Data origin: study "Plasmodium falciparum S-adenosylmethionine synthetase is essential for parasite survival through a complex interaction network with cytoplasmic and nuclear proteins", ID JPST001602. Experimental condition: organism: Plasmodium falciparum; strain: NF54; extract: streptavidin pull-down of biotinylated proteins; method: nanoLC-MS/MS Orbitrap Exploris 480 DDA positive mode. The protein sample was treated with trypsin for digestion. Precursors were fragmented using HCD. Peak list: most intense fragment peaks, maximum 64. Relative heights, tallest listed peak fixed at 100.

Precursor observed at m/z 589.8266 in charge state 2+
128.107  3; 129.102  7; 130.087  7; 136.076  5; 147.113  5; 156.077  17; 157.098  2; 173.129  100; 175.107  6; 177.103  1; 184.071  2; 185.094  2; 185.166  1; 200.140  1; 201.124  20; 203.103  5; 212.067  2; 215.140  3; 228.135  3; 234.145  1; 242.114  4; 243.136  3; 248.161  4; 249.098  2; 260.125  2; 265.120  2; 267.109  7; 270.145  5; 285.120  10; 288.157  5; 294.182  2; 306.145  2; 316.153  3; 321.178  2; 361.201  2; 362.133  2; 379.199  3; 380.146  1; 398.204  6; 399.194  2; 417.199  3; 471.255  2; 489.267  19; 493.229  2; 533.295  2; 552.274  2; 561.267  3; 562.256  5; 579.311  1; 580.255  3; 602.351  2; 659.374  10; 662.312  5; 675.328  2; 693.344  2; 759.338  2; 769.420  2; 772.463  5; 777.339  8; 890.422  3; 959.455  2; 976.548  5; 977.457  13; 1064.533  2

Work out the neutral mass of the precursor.
First m/z − 1.00728, then × 2: 1177.639 Da.

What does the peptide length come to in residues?
It has 12 residues.

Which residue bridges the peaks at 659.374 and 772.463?
Spacing 113.089 -> leucine or isoleucine (L/I), residue mass 113.084.

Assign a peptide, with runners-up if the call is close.
TTGFLGIPASSK (99%)

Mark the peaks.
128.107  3 [?]; 129.102  7 [y1-H2O]; 130.087  7 [y1-NH3]; 136.076  5 [?]; 147.113  5 [y1]; 156.077  17 [?]; 157.098  2 [?]; 173.129  100 [?]; 175.107  6 [a2]; 177.103  1 [?]; 184.071  2 [?]; 185.094  2 [b2-H2O]; 185.166  1 [?]; 200.140  1 [?]; 201.124  20 [?]; 203.103  5 [b2]; 212.067  2 [?]; 215.140  3 [?]; 228.135  3 [?]; 234.145  1 [y2]; 242.114  4 [b3-H2O]; 243.136  3 [?]; 248.161  4 [?]; 249.098  2 [?]; 260.125  2 [b3]; 265.120  2 [?]; 267.109  7 [?]; 270.145  5 [?]; 285.120  10 [?]; 288.157  5 [?]; 294.182  2 [?]; 306.145  2 [internal TGF]; 316.153  3 [?]; 321.178  2 [y3]; 361.201  2 [?]; 362.133  2 [?]; 379.199  3 [?]; 380.146  1 [?]; 398.204  6 [?]; 399.194  2 [?]; 417.199  3 [?]; 471.255  2 [y5-H2O]; 489.267  19 [y5]; 493.229  2 [?]; 533.295  2 [?]; 552.274  2 [?]; 561.267  3 [?]; 562.256  5 [?]; 579.311  1 [?]; 580.255  3 [?]; 602.351  2 [y6]; 659.374  10 [y7]; 662.312  5 [?]; 675.328  2 [?]; 693.344  2 [?]; 759.338  2 [?]; 769.420  2 [b8-H2O]; 772.463  5 [y8]; 777.339  8 [?]; 890.422  3 [?]; 959.455  2 [?]; 976.548  5 [y10]; 977.457  13 [?]; 1064.533  2 [?]

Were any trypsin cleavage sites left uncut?
Zero.

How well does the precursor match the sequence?
Calculated m/z: 589.8244; error: +3.7 ppm.

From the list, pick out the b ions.
b2 and b3.